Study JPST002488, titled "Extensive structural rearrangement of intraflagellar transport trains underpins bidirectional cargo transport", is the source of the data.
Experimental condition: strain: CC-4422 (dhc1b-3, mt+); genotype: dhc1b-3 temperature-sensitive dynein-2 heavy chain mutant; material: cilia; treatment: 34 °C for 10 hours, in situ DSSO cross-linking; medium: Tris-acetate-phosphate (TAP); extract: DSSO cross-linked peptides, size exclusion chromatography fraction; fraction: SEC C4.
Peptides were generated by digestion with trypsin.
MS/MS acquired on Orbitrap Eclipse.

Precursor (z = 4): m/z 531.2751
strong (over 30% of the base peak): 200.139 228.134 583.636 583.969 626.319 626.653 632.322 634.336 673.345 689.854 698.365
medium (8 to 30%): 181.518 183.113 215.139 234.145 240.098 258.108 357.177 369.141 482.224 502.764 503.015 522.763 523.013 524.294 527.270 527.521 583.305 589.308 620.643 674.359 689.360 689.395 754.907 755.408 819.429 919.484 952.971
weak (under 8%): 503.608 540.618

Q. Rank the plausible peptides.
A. NLEQEIQGYKTEAQKQSK (very high)

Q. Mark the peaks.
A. [(200.14, "a2+"), (228.13, "b2+"), (234.15, "y2+"), (240.10, "internal EQ-H2O"), (258.11, "internal EQ"), (357.18, "b3+"), (502.76, "y17++++"), (503.02, "y17++++ isotope"), (503.61, "y13+++"), (524.29, "y9++"), (589.31, "y15+++"), (632.32, "y16+++"), (634.34, "y11++"), (689.36, "y12-H2O++"), (689.40, "y6+"), (689.85, "y12-NH3++"), (698.37, "y12++"), (754.91, "y13++"), (755.41, "y13++ isotope"), (819.43, "y14++"), (919.48, "y8+")]